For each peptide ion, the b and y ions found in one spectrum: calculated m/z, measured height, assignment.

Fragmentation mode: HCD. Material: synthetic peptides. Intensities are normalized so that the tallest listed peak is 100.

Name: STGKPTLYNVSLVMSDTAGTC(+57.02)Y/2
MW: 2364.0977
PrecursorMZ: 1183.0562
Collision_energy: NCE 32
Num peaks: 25
182.081 2 y1
189.087 3 b2
342.112 100 y2
374.203 6 b4
443.159 19 y3
500.181 11 y4
571.218 15 y5
574.801 3 b11 2+
672.266 9 y6
680.877 3 b13 2+
685.388 18 b7
848.451 20 b8
874.325 3 y8
897.951 3 b17 2+
962.494 11 b9
1005.365 10 y9
1061.563 30 b10
1148.595 10 b11
1261.679 20 b12
1360.747 29 b13
1491.788 12 b14
1578.820 2 b15
1693.847 5 b16
1794.894 4 b17
1865.931 4 b18

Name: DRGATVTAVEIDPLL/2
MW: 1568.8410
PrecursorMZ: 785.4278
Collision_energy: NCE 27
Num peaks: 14
132.102 6 y1
245.186 7 y2
342.239 36 y3
436.235 4 b9 2+
457.266 11 y4
500.757 3 b10 2+
557.299 5 b11 2+
600.310 100 b6
663.338 10 b13 2+
772.395 5 b8
871.463 13 b9
1000.506 13 b10
1113.590 17 b11
1228.617 49 b12

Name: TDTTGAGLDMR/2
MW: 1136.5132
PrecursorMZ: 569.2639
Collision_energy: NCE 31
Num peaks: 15
175.119 8 y1
217.082 46 b2
306.159 58 y2
318.130 11 b3
410.703 2 y8 2+
421.186 9 y3
461.227 1 y9 2+
476.199 1 b5
534.270 8 y4
591.292 44 y5
662.329 28 y6
719.350 100 y7
820.398 53 y8
921.446 45 y9
1036.473 6 y10

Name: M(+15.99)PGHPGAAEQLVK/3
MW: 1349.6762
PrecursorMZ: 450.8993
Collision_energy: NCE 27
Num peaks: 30
147.113 19 y1
220.092 1 b4 2+
244.166 1 y4 2+
245.095 2 b2
246.181 10 y2
297.129 4 b6 2+
302.117 3 b3
308.687 1 y5 2+
332.647 2 b7 2+
344.205 5 y6 2+
359.265 7 y3
368.166 2 b8 2+
432.687 2 b9 2+
439.176 14 b4
456.761 100 y9 2+
487.324 12 y4
496.716 11 b10 2+
525.291 5 y10 2+
553.258 3 b11 2+
553.801 11 y11 2+
602.328 57 y12 2+
616.366 17 y5
687.404 16 y6
735.324 1 b8
758.441 14 y7
815.462 19 y8
864.367 1 b9
912.515 26 y9
992.425 3 b10
1105.510 1 b11

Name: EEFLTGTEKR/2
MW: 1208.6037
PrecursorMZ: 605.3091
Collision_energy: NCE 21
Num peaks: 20
175.119 13 y1
259.092 35 b2
303.214 62 y2
346.190 4 y6 2+
402.732 10 y7 2+
406.161 46 b3
432.257 5 y3
476.267 92 y8 2+
519.245 18 b4
533.304 9 y4
540.788 26 y9 2+
590.326 71 y5
620.293 17 b5
677.314 2 b6
691.373 100 y6
778.362 2 b7
804.457 38 y7
907.404 21 b8
951.526 30 y8
1035.499 2 b9

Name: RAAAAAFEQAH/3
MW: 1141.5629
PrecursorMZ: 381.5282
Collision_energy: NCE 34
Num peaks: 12
156.077 100 y1
227.114 40 y2
228.146 2 b2
299.183 13 b3
316.145 2 y5 2+
355.172 9 y3
370.220 60 b4
441.257 95 b5
484.215 22 y4
512.294 58 b6
659.362 4 b7
702.321 2 y6

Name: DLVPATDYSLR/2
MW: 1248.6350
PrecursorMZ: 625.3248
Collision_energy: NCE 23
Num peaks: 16
175.119 1 y1
229.118 45 b2
288.203 1 y2
328.187 25 b3
375.235 1 y3
425.239 1 b4
461.735 100 y8 2+
496.277 1 b5
511.269 12 y9 2+
538.298 1 y4
597.324 1 b6
653.325 1 y5
754.373 2 y6
825.410 2 y7
922.463 79 y8
1021.531 2 y9